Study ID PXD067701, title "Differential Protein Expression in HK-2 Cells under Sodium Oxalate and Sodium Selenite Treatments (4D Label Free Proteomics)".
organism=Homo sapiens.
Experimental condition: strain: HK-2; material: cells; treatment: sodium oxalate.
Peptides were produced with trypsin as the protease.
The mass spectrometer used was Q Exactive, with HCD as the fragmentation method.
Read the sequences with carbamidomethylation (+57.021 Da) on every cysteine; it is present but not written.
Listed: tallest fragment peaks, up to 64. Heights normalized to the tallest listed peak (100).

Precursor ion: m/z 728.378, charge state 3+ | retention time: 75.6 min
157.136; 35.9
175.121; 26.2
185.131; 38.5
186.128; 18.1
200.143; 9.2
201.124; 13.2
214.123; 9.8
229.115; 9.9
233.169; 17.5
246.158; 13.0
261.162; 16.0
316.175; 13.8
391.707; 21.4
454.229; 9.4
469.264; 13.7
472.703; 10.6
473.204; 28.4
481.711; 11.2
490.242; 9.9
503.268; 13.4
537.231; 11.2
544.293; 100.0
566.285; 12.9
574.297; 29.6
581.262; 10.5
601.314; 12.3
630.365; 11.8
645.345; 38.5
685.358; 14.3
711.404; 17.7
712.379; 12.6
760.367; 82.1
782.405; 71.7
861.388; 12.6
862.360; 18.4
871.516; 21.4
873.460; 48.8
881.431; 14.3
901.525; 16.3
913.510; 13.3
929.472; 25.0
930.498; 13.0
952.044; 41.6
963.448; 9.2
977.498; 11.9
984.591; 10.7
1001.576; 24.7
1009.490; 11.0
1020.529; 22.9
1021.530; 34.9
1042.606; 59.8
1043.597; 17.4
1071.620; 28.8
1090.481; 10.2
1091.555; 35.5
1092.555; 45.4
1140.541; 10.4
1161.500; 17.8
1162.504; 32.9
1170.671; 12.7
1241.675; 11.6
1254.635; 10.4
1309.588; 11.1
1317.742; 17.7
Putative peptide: NKDHPAFAPLYFPMELHR
Confidence: 0.90
PTMs: none; Molecular formula: C102H147N27O25S; Calculated mass: 2182.0782 Da; Matched intensity: 18%; Cleavages seen: 6 of 17; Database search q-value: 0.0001; Observed mass: 2182.112 Da; Residues whose order the peaks leave open: N1-A8, P9-L10, M14-H17
Fragment matches: 175.12 = y1, 685.36 = y5, 782.41 = y6, 391.71 = y6^2, 929.47 = y7, 1092.56 = y8, 881.43 = b8, 1091.56 = b10, 1254.64 = b11